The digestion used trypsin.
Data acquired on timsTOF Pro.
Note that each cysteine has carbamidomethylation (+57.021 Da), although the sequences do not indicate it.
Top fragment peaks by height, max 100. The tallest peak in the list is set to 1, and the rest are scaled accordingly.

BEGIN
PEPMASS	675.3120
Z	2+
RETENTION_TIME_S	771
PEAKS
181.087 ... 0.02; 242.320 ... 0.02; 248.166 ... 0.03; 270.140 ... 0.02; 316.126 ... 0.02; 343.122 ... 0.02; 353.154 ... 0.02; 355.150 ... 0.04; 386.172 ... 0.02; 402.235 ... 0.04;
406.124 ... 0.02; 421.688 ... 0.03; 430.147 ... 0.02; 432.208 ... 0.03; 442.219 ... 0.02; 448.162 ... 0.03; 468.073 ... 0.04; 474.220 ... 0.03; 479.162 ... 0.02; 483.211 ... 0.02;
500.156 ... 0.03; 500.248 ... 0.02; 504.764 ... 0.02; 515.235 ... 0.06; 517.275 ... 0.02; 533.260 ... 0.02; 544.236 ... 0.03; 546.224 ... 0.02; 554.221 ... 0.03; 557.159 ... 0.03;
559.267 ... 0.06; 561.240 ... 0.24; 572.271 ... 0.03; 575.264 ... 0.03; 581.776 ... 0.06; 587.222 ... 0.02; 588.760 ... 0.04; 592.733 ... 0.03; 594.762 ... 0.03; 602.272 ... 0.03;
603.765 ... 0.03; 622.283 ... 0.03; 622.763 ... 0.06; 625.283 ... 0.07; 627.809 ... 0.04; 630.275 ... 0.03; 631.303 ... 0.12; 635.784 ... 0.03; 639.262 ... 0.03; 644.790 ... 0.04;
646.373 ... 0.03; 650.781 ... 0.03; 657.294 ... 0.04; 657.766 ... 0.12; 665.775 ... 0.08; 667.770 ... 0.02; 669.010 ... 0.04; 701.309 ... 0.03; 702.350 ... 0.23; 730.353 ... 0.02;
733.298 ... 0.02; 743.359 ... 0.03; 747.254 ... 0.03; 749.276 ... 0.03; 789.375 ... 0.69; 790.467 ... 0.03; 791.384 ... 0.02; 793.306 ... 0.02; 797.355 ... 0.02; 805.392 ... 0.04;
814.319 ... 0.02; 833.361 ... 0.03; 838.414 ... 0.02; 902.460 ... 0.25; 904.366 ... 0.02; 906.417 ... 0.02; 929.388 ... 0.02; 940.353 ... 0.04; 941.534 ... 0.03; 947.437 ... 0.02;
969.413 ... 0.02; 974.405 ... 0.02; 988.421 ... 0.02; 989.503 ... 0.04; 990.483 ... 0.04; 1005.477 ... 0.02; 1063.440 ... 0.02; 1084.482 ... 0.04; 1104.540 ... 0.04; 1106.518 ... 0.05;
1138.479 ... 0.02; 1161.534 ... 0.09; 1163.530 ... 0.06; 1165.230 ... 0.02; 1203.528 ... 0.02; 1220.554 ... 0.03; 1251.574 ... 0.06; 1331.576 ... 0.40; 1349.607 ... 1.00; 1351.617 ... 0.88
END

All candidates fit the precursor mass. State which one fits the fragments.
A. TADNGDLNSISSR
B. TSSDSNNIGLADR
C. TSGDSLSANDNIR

C, sequence TSGDSLSANDNIR.

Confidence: 99%
Annotation:
mz,ion
343.122,b4-H2O
448.162,b5
500.248,y4-NH3
517.275,y4
572.271,y11-H2O 2+
630.275,b7-H2O
701.309,b8-H2O
702.350,y6
789.375,y7
833.361,b9
902.460,y8
989.503,y9
1104.540,y10
1161.534,y11